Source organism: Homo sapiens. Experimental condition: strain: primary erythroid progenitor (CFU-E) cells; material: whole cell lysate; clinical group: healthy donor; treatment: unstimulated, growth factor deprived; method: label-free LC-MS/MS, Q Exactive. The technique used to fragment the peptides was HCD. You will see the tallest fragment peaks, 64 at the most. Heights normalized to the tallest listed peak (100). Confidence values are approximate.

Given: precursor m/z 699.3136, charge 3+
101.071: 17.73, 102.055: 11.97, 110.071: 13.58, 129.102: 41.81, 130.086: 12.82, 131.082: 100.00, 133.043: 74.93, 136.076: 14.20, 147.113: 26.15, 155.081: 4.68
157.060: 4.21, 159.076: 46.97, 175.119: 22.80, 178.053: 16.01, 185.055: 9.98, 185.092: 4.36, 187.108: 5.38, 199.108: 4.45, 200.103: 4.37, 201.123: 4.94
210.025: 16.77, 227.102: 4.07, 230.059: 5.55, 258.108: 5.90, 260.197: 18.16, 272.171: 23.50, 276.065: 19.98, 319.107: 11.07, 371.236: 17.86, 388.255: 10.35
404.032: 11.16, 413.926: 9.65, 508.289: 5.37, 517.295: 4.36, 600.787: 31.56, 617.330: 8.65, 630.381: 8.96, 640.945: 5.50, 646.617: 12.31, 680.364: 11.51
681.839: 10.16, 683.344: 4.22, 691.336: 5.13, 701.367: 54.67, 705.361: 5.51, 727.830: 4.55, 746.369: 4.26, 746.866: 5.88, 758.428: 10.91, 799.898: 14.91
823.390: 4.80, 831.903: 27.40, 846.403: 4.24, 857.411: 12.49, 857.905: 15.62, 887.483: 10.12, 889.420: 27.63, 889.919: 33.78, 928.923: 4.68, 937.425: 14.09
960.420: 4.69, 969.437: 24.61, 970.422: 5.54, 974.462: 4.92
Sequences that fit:
- SAC[+57.0215]DGNEEAM[+15.9949]KEQLEQLK 99%
Calculated monoisotopic mass: 2094.9198 Da
Precursor error: -0.4 ppm
Intensity explained: 56%
Cleavages seen: 12 of 17
Protein match: Spectrin alpha chain, erythrocytic 1 (SPTA1, P02549)
Protein positions: 1569-1586
Organism: Homo sapiens
Precursor neutral mass: 2094.919 Da
Residues whose order the peaks leave open: S1-A2, G5-N6, A9-M10, E12-Q13
Peak assignments: y1+ (147.113), y2+ (260.197), y3+ (388.255), y4+ (517.295), y5+ (630.381), y7+ (887.483), y8++ (508.289), y10++ (617.330), y12++ (746.369), y14++ (831.903), y15++ (889.420), y16++ (969.437), b2+ (159.076), b3+ (319.107), y1-H2O+ (129.102), y1-NH3+ (130.086), y14-CH4SO++ (799.898), y14-NH3++ (823.390), y16-H2O++ (960.420), a2+ (131.082), Imm-Q (101.071), Imm-E (102.055), Imm-C(cam) (133.043), y12++ iso1 (746.866), y15++ iso1 (889.919)